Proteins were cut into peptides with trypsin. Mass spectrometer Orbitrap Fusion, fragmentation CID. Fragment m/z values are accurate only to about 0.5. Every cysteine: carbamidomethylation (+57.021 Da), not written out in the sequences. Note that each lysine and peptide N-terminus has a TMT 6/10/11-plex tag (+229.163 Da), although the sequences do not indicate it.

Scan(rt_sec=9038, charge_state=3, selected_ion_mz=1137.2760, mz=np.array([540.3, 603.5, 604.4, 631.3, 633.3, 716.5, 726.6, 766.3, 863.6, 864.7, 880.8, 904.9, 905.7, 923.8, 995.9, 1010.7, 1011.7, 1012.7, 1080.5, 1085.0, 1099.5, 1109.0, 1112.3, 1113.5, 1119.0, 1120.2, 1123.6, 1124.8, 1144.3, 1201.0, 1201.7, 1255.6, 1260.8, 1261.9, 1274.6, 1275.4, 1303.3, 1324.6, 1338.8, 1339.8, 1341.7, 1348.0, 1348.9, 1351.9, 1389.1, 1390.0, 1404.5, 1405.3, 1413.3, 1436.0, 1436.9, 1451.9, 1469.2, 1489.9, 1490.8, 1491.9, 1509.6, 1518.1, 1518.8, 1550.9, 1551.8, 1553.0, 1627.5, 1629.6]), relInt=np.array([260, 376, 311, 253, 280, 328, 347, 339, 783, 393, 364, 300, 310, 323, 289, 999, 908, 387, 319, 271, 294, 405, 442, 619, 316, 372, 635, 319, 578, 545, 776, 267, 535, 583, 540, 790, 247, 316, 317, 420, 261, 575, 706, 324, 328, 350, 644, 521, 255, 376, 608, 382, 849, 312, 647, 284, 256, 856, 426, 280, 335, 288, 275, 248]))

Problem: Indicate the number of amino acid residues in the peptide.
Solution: Residues: 24.

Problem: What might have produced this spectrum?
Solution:
#1 FYPENAEEELVQEITQHLFFLQVK (99%)

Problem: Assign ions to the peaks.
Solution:
1010.7 → y6
863.6 → y5
1404.5 → b21^2
1123.6 → y7
1144.3 → b17^2
1348.0 → b20^2
1201.0 → b18^2
1274.6 → b19^2
1260.8 → y8
864.7 → y5 iso1
1451.9 → b10
603.5 → y3
1436.0 → y22^2
1390.0 → y9 iso1
766.3 → b4
1551.8 → b11 iso1
716.5 → y4
1389.1 → y9
1124.8 → y7 iso1
1080.5 → b7
1338.8 → b9 or b20-H2O^2
1489.9 → y10
904.9 → b13^2
1550.9 → b11
540.3 → b2
631.3 → y8^2

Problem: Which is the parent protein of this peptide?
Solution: Merlin (NF2, P35240), residues 100 to 123.

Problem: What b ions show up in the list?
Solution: b2, b4, b7, b10, b11, b13, b17, b18, b19, b20 and b21.

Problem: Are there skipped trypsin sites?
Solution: No, none.

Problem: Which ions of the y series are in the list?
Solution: y3, y4, y5, y6, y7, y8, y9, y10 and y22.